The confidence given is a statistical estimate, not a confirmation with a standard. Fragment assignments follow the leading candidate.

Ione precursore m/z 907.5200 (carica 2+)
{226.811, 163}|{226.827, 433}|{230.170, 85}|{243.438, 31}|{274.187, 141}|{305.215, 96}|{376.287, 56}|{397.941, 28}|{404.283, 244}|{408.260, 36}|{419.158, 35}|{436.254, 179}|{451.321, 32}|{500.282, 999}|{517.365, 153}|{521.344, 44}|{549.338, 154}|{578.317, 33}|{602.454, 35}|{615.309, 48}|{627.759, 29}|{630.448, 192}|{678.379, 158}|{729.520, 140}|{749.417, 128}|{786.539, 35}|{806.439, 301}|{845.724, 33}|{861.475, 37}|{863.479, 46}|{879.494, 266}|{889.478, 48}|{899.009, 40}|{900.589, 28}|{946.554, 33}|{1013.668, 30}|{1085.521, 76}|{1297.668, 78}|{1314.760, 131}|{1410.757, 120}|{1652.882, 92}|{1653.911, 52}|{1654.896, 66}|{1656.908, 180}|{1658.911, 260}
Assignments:
y2 274.187
cleaved tag 305.215
a1 376.287
b1 404.283
y4 500.282
b2 517.365
a3 602.454
y5 615.309
b3 630.448
b4 729.520
b5 786.539
precursor-NH3²⁺ 899.009
b6 900.589
b7 1013.668
y10 1085.521
y12 1297.668
b10 1314.760
y13 1410.757
Proposed peptide: (tmtpro)-VILVGNLGQ(deam)DPEVR - almost certain, 98%
PTMs: a TMTpro tag on the N-terminus and deamidation on Q9; Formula: C74[13C]7H137N19[15N]2O25; Calculated monoisotopic mass: 1813.0270 Da; Intensity explained: 47%; Cleavages seen: 10 of 13; Neutral mass: 1813.025 Da; Residues the ladder does not order: G8-Q9, P11-E12, V13-R14

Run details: The protease here was trypsin. The mass spectrometer used for acquisition was Orbitrap Fusion Lumos.